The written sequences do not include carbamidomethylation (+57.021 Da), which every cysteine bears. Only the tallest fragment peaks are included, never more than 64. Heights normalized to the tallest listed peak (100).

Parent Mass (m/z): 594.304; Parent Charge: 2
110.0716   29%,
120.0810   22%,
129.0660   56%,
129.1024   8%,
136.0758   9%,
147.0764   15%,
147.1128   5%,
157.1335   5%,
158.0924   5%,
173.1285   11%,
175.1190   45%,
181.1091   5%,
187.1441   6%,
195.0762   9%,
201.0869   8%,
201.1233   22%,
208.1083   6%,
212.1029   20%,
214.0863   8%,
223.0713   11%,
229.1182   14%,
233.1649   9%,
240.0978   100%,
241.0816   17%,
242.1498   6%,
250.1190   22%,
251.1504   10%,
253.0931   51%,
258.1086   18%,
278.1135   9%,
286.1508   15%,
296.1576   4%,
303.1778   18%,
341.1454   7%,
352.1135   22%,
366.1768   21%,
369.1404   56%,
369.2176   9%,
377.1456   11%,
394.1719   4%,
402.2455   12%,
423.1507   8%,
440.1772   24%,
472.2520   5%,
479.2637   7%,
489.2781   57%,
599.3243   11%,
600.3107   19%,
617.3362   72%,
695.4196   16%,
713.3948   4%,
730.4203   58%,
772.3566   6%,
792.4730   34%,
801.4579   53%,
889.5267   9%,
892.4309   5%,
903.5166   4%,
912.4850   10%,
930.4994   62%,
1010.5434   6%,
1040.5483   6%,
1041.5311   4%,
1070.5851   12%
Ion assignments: y1-NH3 at 158.0924 | y1 at 175.1190 | int EA at 201.0869 | b2-H2O at 240.0978 | b2-NH3 at 241.0816 | int LQ at 242.1498 | b2 at 258.1086 | y2-NH3 at 286.1508 | y2 at 303.1778 | b3-H2O at 369.1404 | y3 at 402.2455 | b4-H2O at 440.1772 | y4-NH3 at 472.2520 | y4 at 489.2781 | y5-H2O at 599.3243 | y5-NH3 at 600.3107 | y5 at 617.3362 | y6-NH3 at 713.3948 | y6 at 730.4203 | y7 at 801.4579 | y8-H2O at 912.4850 | y8 at 930.4994 | y9-H2O at 1040.5483 | y9-NH3 at 1041.5311
Candidate peptides:
  EQEALQSVQR (prob. 99%)
PTMs: none; Formula: C48H82N16O19; Matched intensity: 56%; Cleavages seen: 8 of 9; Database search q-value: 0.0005; Stretches of unproven order: E1-Q2

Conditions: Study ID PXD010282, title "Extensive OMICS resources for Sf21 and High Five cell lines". Species listed for the study: Spodoptera frugiperda and Trichoplusia ni. Sample details: strain: Sf21; material: cells; extract: tryptic peptides, high pH reversed-phase prefractionated; method: MaxQuant Andromeda peak list, HCD FTMS. The proteins underwent trypsin digestion. The peak lists were processed by MaxQuant, which moves fragments of known charge to their 1+ m/z.